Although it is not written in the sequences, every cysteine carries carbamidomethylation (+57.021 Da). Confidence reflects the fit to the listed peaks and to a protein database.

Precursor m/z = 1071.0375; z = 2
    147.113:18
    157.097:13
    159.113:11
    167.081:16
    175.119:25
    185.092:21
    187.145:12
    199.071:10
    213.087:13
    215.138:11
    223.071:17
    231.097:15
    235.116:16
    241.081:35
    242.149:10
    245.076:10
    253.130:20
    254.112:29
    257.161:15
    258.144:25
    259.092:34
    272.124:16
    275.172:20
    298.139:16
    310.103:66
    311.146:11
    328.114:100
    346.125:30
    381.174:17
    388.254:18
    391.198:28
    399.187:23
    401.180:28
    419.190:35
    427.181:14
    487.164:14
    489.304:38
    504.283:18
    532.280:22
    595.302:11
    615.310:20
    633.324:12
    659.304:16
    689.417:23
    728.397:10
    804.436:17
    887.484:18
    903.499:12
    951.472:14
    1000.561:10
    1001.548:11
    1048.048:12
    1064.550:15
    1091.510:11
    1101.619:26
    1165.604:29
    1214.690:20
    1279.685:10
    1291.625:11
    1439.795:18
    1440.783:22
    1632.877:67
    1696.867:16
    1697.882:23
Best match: EESVPSSFITLM(+15.99)DTVTIQK
P(correct): 99%
PTMs: oxidation on M12; Chemical formula: C93H153N21O34S; Precursor mass error: -0.2 ppm; Explained intensity: 53%; Cleavages seen: 12 of 18; Organism: Schistosoma mansoni; Neutral mass: 2140.060 Da; Stretches of unproven order: P5-I9, T14-V15
Peak labels: y1 = 147.113 | a2 = 231.097 | b2-H2O = 241.081 | internal-PSS-H2O = 254.112 | y2-H2O = 257.161 | y2-NH3 = 258.144 | b2 = 259.092 | internal-PSS = 272.124 | y2 = 275.172 | b3-H2O = 328.114 | b3 = 346.125 | y3 = 388.254 | internal-PSSF = 419.190 | b4-H2O = 427.181 | y4 = 489.304 | internal-PSSFIT = 633.324 | y6 = 689.417 | y7 = 804.436 | y8-CH4SO = 887.484 | y8 = 951.472 | y9-CH4SO = 1000.561 | y9 = 1064.550 | y10 = 1165.604 | y11-CH4SO = 1214.690 | y15-CH4SO = 1632.877 | y15 = 1696.867 | y15 13C = 1697.882

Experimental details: Biological source: Schistosoma mansoni. The sample: material: male head; time: adult, 45 days after mouse infection; sex: male. Protein cleavage by trypsin.